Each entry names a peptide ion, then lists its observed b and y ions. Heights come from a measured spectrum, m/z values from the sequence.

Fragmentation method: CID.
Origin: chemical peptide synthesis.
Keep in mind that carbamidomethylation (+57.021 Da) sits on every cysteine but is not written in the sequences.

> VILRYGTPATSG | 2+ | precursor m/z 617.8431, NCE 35
803.477=100 <b7>
432.209=70 <y5>
536.811=34 <b10++>
580.327=22 <b11++>
971.567=19 <b9>
702.430=14 <b6>
1072.615=13 <b10>
533.257=11 <y6>
1022.527=10 <y10>
482.345=8 <b4>
511.767=6 <y10++>
645.408=6 <b5>
753.341=6 <y8>
264.119=5 <y3>
909.442=5 <y9>
590.278=4 <y7>
213.160=3 <b2>
486.287=3 <b9++>
326.244=1 <b3>

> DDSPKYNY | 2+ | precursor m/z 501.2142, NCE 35
684.335=100 <y5>
820.347=85 <b7>
771.367=77 <y6>
182.081=67 <y1>
231.061=58 <b2>
318.093=39 <b3>
410.677=33 <b7++>
386.187=28 <y6++>
706.304=10 <b6>
296.124=7 <y2>
272.124=4 <b5++>
342.671=4 <y5++>
459.187=4 <y3>
543.241=3 <b5>
587.282=3 <y4>
353.656=2 <b6++>
443.701=2 <y7++>
294.145=1 <y4++>

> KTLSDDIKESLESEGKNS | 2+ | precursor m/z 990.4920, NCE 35
937.971=100 <b17++>
880.949=51 <b16++>
926.445=35 <y17++>
1320.664=34 <y12>
1359.700=33 <b12>
950.443=29 <y9>
660.320=24 <b6>
773.404=22 <b7>
1207.580=22 <y11>
1435.691=20 <y13>
1079.485=17 <y10>
901.499=16 <b8>
875.921=15 <y16++>
1575.775=15 <b14>
621.284=14 <y6>
775.863=14 <y14++>
545.293=13 <b5>
1030.542=12 <b9>
1230.658=12 <b11>
863.411=9 <y8>
405.209=8 <y4>
1446.732=8 <b13>
750.326=7 <y7>
816.902=7 <b15++>
1637.750=7 <y15>
1117.573=6 <b10>
660.836=5 <y12++>
788.391=5 <b14++>
534.252=4 <y5>
604.294=4 <y11++>
819.379=4 <y15++>
1550.718=4 <y14>
1632.796=4 <b15>
540.246=2 <y10++>
615.832=2 <b11++>
718.349=2 <y13++>
723.870=2 <b13++>
1750.834=2 <y16>
1851.882=2 <y17>
343.234=1 <b3>
348.188=1 <y3>
430.266=1 <b4>
680.354=1 <b12++>